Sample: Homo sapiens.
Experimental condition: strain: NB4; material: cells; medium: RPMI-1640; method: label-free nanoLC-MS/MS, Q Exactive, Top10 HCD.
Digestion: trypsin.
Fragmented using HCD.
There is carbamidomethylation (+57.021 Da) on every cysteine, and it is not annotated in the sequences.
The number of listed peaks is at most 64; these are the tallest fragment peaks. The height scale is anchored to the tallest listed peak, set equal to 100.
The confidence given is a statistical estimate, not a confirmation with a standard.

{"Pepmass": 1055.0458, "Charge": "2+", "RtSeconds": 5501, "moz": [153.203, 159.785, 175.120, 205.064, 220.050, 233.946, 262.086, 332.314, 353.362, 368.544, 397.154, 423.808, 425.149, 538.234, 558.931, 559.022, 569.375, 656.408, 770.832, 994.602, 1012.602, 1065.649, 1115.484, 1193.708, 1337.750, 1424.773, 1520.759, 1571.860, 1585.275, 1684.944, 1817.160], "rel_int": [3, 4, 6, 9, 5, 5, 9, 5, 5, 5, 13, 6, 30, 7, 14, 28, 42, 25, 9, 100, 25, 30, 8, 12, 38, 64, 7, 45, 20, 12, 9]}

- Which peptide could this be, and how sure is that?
  1. M[Oxidation]GGYLFSGSQAPQLSPALLR, probability 99%

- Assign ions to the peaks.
  175.12 y1, 569.38 y5, 656.41 y6, 994.60 y9, 1065.65 y10, 1193.71 y11, 1337.75 y13, 1424.77 y14, 1571.86 y15, 1684.94 y16, 205.06 b2, 262.09 b3, 425.15 b4, 538.23 b5, 1115.48 b11, 397.15 a4

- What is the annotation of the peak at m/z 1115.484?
  m/z 1115.484 is b11: the first 11 residues (MGGYLFSGSQA), charge 1+.

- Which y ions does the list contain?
  y1, y5, y6, y9, y10, y11, y13, y14, y15 and y16.

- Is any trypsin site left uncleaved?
  Count: 0.

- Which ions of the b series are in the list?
  b2, b3, b4, b5 and b11.